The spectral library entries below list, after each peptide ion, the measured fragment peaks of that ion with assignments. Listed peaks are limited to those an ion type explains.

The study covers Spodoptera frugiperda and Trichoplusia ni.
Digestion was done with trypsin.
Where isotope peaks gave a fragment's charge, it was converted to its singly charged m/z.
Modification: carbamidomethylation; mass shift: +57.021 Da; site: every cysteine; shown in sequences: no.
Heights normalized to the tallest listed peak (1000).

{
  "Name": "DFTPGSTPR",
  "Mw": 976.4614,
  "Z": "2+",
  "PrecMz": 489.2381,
  "x": [120.081,175.119,235.108,255.145,263.103,272.172,364.153,460.252,517.273,596.315,614.325,697.363,715.374],
  "intensity": [131,110,752,95,257,70,35,81,276,59,1000,52,84],
  "label": ["Imm-F","y1","a2","y2-NH3","b2","y2","b3","y4","y5","y6-H2O","y6","y7-H2O","y7"]
}
P(correct): 0.99

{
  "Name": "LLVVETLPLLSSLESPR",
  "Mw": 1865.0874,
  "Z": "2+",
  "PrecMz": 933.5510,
  "x": [171.149,175.119,199.144,199.180,201.124,211.144,213.160,227.176,229.119,272.172,312.156,326.244,328.187,330.165,359.204,443.252,601.331,637.394,688.360,775.396,1080.605,1098.615,1211.698,1312.744,1441.785],
  "intensity": [35,57,54,130,21,34,30,300,36,42,47,170,23,30,77,23,21,44,26,70,52,1000,120,189,154],
  "label": ["int. VV-CO","y1","int. VV","a2","int. LS","int. LP","int. LV","b2","int. VE","y2","int. VET-H2O","b3","int. VVE","int. VET","y3","int. VETL","y5","b6-H2O","y6","y7","y10-H2O","y10","y11","y12","y13"]
}
P(correct): 0.99